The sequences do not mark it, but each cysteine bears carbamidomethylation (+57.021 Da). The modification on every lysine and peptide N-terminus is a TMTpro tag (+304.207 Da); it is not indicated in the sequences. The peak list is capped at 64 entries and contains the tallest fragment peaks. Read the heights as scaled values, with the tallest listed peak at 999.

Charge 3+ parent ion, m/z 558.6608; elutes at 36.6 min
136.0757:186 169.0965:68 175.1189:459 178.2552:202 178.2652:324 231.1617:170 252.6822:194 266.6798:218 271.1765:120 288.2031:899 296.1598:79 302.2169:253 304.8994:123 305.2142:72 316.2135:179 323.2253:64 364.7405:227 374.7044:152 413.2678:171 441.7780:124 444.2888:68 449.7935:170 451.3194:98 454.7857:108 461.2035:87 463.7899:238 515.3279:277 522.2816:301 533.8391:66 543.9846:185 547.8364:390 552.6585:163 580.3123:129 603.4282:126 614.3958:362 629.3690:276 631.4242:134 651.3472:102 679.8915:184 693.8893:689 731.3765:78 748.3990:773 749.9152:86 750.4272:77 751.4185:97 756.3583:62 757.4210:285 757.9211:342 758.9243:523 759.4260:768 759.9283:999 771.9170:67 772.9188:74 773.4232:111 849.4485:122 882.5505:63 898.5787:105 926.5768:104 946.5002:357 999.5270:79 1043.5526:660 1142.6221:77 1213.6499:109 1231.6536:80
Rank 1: RAVPPTPAYELR
Certainty: secure
Elemental formula: C70[13C]7H125N19[15N]2O20
Matched intensity: 61%
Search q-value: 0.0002
Protein's organism: Mus musculus
Order not shown by the fragments: none
Assignments: 288.2031 y2; 748.3990 y6; 693.8893 b10 2+; 1043.5526 y9; 175.1189 y1; 547.8364 b8 2+; 614.3958 b3-NH3; 946.5002 y8; 522.2816 y9 2+; 515.3279 b2-NH3; 629.3690 b9 2+; 463.7899 b6 2+; 364.7405 b4 2+; 266.6798 b2 2+; 136.0757 imm Y; 316.2135 b3 2+; 413.2678 b5 2+; 231.1617 b1 2+; 552.6585 parent-H2O 3+; 374.7044 y6 2+; 631.4242 b3; 580.3123 y4; 603.4282 a3; 849.4485 y7; 271.1765 y2-NH3; 1213.6499 y11; 454.7857 b6-H2O 2+; 898.5787 a6; 926.5768 b6; 651.3472 y5; 461.2035 int PAYE; 296.1598 int PPT; 731.3765 y6-NH3; 1142.6221 y10; 750.4272 b11 2+; 305.2142 whole tag; 169.0965 int PA

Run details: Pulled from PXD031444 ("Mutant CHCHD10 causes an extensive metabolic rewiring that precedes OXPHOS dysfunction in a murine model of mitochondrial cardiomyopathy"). Sample origin: Mus musculus. Sample details: material: heart. Digestion of the proteins employed trypsin. For these measurements the instrument was Orbitrap Fusion Lumos and fragmentation was done by HCD.